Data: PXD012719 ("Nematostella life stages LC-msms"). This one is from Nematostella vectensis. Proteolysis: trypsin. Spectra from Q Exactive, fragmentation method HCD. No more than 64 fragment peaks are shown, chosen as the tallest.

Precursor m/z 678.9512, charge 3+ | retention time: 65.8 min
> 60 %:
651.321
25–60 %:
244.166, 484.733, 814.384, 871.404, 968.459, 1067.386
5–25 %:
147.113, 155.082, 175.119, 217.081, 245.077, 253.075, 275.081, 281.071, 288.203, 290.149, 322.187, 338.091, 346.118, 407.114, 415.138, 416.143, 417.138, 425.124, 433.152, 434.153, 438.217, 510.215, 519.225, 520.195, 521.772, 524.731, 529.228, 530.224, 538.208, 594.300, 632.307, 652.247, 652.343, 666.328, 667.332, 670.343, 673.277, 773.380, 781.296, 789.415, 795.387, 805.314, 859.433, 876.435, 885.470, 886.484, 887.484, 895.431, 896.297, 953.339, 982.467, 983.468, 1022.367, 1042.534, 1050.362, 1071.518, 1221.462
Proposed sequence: C(+39.99)HGSINEDGNPGYGGSQFR
Conf.: 0.75
Annotated peaks:
internal PG	155.082
y1	175.119
internal ED-CO	217.081
internal ED	245.077
a2	253.075
b2	281.071
y2	322.187
b3	338.091
b4-H2O	407.114
internal NEDG	416.143
b4	425.124
y9 2+	484.733
a5	510.215
b5-H2O	520.195
b5	538.208
y5	594.300
y6	651.321
b6	652.247
precursor-NH3 3+	673.277
b7	781.296
y7	814.384
y8	871.404
b9	953.339
y9	968.459
b10-NH3	1050.362
b10	1067.386
b12	1221.462